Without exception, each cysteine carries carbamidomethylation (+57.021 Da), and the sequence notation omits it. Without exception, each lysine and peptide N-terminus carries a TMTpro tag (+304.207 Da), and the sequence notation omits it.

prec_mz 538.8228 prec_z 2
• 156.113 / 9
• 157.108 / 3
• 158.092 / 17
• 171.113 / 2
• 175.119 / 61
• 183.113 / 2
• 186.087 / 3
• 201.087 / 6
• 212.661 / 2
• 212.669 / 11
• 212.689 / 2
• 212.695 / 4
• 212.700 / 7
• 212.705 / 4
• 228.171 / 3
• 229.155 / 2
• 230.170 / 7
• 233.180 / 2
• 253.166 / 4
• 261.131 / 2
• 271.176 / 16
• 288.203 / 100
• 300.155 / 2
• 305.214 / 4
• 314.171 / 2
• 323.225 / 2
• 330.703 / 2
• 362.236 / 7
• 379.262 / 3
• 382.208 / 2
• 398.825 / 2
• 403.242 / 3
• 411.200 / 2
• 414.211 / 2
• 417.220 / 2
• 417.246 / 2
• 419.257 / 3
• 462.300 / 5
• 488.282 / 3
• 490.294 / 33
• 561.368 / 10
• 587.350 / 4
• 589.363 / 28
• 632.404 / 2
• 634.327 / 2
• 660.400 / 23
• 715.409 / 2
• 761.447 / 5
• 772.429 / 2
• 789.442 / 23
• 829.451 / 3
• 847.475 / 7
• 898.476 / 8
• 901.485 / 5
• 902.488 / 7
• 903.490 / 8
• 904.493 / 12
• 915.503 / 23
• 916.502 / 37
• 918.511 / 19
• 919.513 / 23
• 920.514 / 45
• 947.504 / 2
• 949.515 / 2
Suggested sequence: GQVAELR (99%)
Mods: only the fixed ones; Precursor error: -0.0 ppm; Share of listed intensity explained: 55%; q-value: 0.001; Neutral mass: 1075.631 Da
Fragment ions: 157.108 [y1-H2O+], 158.092 [y1-NH3+], 171.113 [VA internal], 175.119 [y1+], 201.087 [AE internal], 271.176 [y2-NH3+], 288.203 [y2+], 300.155 [VAE internal], 305.214 [tag ion], 314.171 [AEL internal], 362.236 [b1+], 417.246 [y3+], 462.300 [a2+], 488.282 [y4+], 490.294 [b2+], 561.368 [a3+], 587.350 [y5+], 589.363 [b3+], 632.404 [a4+], 660.400 [b4+], 715.409 [y6+], 761.447 [a5+], 789.442 [b5+]

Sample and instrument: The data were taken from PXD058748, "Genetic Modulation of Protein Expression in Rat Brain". Sample species: Rattus norvegicus. The digesting enzyme was trypsin. Fragmentation was carried out by HCD, with Orbitrap Fusion as the instrument.